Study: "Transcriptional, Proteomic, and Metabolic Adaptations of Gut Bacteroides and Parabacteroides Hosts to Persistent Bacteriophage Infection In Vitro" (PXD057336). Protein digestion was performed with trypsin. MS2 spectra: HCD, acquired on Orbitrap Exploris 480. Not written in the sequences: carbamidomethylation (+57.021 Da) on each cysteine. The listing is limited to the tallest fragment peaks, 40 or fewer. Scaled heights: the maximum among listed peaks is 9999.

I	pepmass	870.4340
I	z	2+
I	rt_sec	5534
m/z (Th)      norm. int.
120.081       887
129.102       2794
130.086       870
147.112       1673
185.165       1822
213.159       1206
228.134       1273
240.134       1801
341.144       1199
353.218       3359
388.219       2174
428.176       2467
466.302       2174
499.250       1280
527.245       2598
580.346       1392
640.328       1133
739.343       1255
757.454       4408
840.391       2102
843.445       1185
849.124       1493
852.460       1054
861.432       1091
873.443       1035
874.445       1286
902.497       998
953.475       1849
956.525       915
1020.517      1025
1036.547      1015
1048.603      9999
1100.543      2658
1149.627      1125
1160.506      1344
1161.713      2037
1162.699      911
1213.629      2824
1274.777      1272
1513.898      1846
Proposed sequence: SPDQVLFITGM(+15.99)FPSGK
ID confidence: near certain
Other candidates: -
PTMs: oxidation on M11
Elemental formula: C79H122N18O24S
Theoretical neutral mass: 1738.8600 Da
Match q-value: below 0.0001
Neutral mass: 1738.853 Da
Order taken from the database: S1-Q4, G10-F12, P13-G15
Peak annotations: 1213.63 (y11); 129.10 (y1-H2O); 1100.54 (y10); 527.25 (b5); 428.18 (b4); 388.22 (y4); 840.39 (y8); 953.48 (y9); 147.11 (y1); 499.25 (a5); 739.34 (y7); 341.14 (PDQ internal); 640.33 (b6); 1149.63 (y11-CH4SO); 861.43 (prec-H2O^2+); 1036.55 (y10-CH4SO); 120.08 (immonium F); 130.09 (y1-NH3)
Probably mixed in: GAVPAALIPVSIKDYVK [z=2] - 228.13 (b3); 580.35 (b7); 1048.60 (y9); 1274.78 (y11); 1513.90 (y14)